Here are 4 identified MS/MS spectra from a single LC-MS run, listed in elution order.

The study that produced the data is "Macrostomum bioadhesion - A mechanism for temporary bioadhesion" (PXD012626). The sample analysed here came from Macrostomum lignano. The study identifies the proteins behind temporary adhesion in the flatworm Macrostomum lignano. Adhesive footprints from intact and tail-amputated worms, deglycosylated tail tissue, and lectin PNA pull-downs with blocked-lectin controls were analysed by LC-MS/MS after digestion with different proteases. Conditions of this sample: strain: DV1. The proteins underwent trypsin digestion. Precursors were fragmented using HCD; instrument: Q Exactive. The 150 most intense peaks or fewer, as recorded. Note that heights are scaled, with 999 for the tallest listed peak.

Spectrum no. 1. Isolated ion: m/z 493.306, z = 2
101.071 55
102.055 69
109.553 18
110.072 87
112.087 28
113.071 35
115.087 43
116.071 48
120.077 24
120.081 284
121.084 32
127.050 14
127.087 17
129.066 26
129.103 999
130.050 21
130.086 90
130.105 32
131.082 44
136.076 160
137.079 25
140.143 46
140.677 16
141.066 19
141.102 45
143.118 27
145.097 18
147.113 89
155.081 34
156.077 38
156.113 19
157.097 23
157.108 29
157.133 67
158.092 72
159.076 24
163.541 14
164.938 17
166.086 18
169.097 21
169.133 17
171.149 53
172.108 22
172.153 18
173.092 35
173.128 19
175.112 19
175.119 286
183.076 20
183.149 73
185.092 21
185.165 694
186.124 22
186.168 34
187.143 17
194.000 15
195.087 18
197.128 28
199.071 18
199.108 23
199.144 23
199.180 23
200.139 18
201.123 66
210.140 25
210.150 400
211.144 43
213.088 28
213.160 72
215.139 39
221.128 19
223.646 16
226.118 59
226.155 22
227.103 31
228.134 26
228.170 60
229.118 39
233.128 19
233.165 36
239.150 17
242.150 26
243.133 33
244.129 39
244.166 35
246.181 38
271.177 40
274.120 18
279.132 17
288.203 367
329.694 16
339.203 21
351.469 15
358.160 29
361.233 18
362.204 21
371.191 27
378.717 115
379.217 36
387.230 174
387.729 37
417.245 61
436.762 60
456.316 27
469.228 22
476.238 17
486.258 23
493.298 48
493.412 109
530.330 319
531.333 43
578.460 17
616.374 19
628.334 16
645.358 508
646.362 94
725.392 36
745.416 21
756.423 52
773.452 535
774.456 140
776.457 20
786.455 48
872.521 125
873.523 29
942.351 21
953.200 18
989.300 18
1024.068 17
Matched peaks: 102.055 [imm E], 112.087 [imm R-NH3], 157.108 [y_1-H2O], 158.092 [y_1-NH3], 175.119 [y_1], 185.165 [a_2], 186.168 [a_2 M+1], 201.123 [DL-CO internal], 213.160 [b_2], 215.139 [LE-CO internal], 228.170 [VK internal], 229.118 [DL internal], 243.133 [LE internal], 244.129 [KD internal], 271.177 [y_2-NH3], 288.203 [y_2], 358.160 [DLE internal], 378.717 [y_6-NH3^2], 379.217 [y_6-NH3^2 M+1], 387.230 [y_6^2], 387.729 [y_6^2 M+1], 417.245 [y_3], 436.762 [y_7^2], 486.258 [KDLE internal], 530.330 [y_4], 531.333 [y_4 M+1], 628.334 [y_5-NH3], 645.358 [y_5], 646.362 [y_5 M+1], 756.423 [y_6-NH3], 773.452 [y_6], 774.456 [y_6 M+1], 872.521 [y_7], 873.523 [y_7 M+1]
Call: IVKDLELR
Assignment confidence: near certain
Lower-ranked matches: -
Bonds covered: 7 of 7 | Stretches of unproven order: none

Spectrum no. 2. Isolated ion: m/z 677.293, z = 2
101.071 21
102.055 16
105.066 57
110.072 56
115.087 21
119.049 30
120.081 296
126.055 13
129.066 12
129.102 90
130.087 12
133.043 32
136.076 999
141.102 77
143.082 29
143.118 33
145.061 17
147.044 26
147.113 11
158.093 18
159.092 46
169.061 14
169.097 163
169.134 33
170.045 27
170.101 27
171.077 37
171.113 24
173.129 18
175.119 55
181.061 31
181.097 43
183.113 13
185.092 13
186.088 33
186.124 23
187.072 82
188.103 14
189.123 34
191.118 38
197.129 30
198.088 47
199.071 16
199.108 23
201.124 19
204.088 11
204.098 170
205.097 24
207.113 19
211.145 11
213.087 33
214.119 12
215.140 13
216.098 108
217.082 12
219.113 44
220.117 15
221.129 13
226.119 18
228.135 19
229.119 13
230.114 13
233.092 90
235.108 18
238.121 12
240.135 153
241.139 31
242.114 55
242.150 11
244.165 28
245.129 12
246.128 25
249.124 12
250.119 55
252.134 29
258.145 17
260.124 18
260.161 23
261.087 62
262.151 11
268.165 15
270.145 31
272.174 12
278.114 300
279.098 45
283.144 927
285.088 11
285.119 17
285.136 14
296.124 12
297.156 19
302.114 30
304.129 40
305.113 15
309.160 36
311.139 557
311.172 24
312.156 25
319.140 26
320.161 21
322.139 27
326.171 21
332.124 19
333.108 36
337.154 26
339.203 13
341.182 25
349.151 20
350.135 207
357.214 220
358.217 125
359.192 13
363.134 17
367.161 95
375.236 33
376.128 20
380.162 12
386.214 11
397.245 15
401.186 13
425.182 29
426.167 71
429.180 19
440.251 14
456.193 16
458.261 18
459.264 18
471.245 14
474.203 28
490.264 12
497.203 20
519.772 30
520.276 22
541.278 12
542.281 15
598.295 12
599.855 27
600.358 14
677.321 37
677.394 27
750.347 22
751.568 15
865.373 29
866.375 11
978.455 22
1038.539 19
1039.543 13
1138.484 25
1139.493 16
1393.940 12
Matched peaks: 101.071 [imm Q], 102.055 [imm E], 133.043 [imm C(cam)], 158.093 [y_1-NH3], 175.119 [y_1], 188.103 [a_2], 198.088 [b_2-H2O], 199.071 [b_2-NH3], 216.098 [b_2], 262.151 [y_2], 367.161 [y_6-NH3^2], 375.236 [y_3], 376.128 [b_3], 490.264 [y_4], 750.347 [y_6], 865.373 [y_7], 866.375 [y_7 M+1], 978.455 [y_8], 1138.484 [y_9], 1139.493 [y_9 M+1]
Call: SQC[Carbamidomethyl]LDMEDLSR
Assignment confidence: very likely
Lower-ranked matches: -
Bonds covered: 8 of 10 | Stretches of unproven order: S1-Q2, M6-E7

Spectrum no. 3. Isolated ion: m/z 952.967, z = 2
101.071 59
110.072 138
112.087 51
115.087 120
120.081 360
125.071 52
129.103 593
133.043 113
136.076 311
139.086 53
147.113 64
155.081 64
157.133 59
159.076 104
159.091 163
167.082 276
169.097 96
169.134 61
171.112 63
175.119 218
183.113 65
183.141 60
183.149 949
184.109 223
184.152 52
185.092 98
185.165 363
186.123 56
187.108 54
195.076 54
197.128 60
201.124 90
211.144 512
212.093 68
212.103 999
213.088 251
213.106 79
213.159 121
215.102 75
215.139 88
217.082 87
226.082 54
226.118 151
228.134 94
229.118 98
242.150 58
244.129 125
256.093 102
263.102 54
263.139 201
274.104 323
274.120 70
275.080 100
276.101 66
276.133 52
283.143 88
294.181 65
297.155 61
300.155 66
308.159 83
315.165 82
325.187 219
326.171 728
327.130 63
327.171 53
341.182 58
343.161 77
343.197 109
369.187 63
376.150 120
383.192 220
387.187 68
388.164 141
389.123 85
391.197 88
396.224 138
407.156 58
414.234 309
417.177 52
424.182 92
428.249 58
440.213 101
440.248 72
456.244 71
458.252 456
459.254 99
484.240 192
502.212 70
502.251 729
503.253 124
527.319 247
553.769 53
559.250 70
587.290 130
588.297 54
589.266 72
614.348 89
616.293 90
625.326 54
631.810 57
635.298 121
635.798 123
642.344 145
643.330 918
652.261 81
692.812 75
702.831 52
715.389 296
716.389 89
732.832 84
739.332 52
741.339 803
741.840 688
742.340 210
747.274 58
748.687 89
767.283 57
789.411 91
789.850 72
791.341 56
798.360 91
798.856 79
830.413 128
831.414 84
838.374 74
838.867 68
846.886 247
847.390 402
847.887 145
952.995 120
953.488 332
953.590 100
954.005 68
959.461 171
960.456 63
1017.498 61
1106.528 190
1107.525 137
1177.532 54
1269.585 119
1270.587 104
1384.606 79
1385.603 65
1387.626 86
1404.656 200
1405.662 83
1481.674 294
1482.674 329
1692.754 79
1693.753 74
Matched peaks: 112.087 [imm R-NH3], 120.081 [imm F], 136.076 [imm Y], 159.091 [imm W], 175.119 [y_1], 185.165 [a_2], 213.159 [b_2], 325.187 [IPN internal], 327.130 [NPD internal], 376.150 [PDY internal], 424.182 [PNPD internal], 458.252 [y_3], 459.254 [y_3 M+1], 502.212 [EDKE internal], 553.769 [y_8^2], 587.290 [y_4], 588.297 [y_4 M+1], 635.298 [y_9^2], 635.798 [y_9^2 M+1], 652.261 [PDYFE internal], 692.812 [y_10^2], 715.389 [y_5], 716.389 [y_5 M+1], 732.832 [y_11-NH3^2], 741.339 [y_11^2], 741.840 [y_11^2 M+1], 742.340 [y_11^2 M+2], 767.283 [PDYFED internal], 789.850 [y_12-NH3^2], 798.360 [y_12^2], 798.856 [y_12^2 M+1], 830.413 [y_6], 831.414 [y_6 M+1], 838.374 [y_13-NH3^2], 846.886 [y_13^2], 847.390 [y_13^2 M+1], 847.887 [y_13^2 M+2], 959.461 [y_7], 960.456 [y_7 M+1], 1106.528 [y_8], 1107.525 [y_8 M+1], 1269.585 [y_9], 1270.587 [y_9 M+1], 1384.606 [y_10], 1385.603 [y_10 M+1], 1481.674 [y_11], 1482.674 [y_11 M+1], 1692.754 [y_13], 1693.753 [y_13 M+1]
Call: VIPNPDYFEDKEPWR
Assignment confidence: near certain
Lower-ranked matches: -
Bonds covered: 12 of 14 | Stretches of unproven order: V1-I2, P13-W14

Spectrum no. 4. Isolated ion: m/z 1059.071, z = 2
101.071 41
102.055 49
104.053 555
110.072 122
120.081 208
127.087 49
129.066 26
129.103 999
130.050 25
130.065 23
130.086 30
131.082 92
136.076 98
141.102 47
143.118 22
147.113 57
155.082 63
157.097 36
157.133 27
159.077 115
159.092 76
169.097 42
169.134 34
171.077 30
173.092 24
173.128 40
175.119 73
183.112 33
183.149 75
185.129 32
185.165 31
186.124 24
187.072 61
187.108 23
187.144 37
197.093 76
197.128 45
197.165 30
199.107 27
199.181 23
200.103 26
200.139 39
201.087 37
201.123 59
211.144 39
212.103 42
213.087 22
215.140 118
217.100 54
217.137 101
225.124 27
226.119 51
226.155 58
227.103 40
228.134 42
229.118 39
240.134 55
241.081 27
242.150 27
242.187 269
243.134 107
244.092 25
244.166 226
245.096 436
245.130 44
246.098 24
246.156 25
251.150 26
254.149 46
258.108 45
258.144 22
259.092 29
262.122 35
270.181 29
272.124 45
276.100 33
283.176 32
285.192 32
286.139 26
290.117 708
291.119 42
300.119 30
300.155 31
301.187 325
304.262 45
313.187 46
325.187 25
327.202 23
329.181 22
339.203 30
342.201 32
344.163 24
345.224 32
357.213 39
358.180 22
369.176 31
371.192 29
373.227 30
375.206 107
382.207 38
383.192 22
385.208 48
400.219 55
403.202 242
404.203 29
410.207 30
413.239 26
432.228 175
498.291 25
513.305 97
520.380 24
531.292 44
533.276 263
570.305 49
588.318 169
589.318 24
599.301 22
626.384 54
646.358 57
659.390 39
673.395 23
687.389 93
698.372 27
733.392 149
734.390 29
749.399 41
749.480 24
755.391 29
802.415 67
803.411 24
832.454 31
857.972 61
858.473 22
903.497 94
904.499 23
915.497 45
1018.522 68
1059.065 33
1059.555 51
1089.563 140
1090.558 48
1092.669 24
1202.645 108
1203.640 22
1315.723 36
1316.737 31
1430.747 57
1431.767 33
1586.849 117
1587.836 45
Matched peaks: 104.053 [imm M], 127.087 [GP-CO internal], 129.103 [y_1-H2O], 130.086 [y_1-NH3], 131.082 [a_2], 147.113 [y_1], 155.082 [GP internal], 157.097 [GV internal], 157.133 [LA-CO internal], 159.077 [b_2], 169.097 [VS-H2O internal], 173.128 [SI-CO internal], 183.112 [SI-H2O internal], 185.129 [LA internal], 186.124 [KG internal], 187.072 [AD internal], 187.108 [VS internal], 187.144 [IT-CO internal], 197.128 [IT-H2O internal], 201.123 [SI internal], 215.140 [IT internal], 217.137 [ML-CO internal], 226.155 [y_2-H2O], 229.118 [DI internal], 240.134 [AVS-H2O internal], 242.187 [LK internal], 244.166 [y_2], 245.130 [ML internal], 258.108 [ADA internal], 258.144 [AVS internal], 262.122 [a_3], 272.124 [GVD internal], 283.176 [y_3-H2O], 285.192 [KGV internal], 286.139 [DAV internal], 290.117 [b_3], 291.119 [b_3 M+1], 300.155 [LAD internal], 301.187 [y_3], 342.201 [DIL internal], 371.192 [LADA internal], 373.227 [MLK internal], 375.206 [a_4], 385.208 [GVDI internal], 400.219 [KGVD internal], 403.202 [b_4], 404.203 [b_4 M+1], 413.239 [DILA internal], 432.228 [y_4], 531.292 [b_5], 533.276 [y_5], 570.305 [b_6-H2O], 588.318 [b_6], 589.318 [b_6 M+1], 646.358 [y_6], 659.390 [a_7], 687.389 [b_7], 733.392 [y_7], 734.390 [y_7 M+1], 802.415 [b_8], 832.454 [y_8], 857.972 [y_17^2], 858.473 [y_17^2 M+1], 903.497 [y_9], 904.499 [y_9 M+1], 915.497 [b_9], 1018.522 [y_10], 1059.065 [prec^2], 1089.563 [y_11], 1090.558 [y_11 M+1], 1202.645 [y_12], 1203.640 [y_12 M+1], 1315.723 [y_13], 1316.737 [y_13 M+1], 1430.747 [y_14], 1586.849 [y_16]
Call: SAMLKGVDILADAVSITMGPK
Assignment confidence: near certain
Lower-ranked matches: -
Bonds covered: 19 of 20 | Stretches of unproven order: S1-A2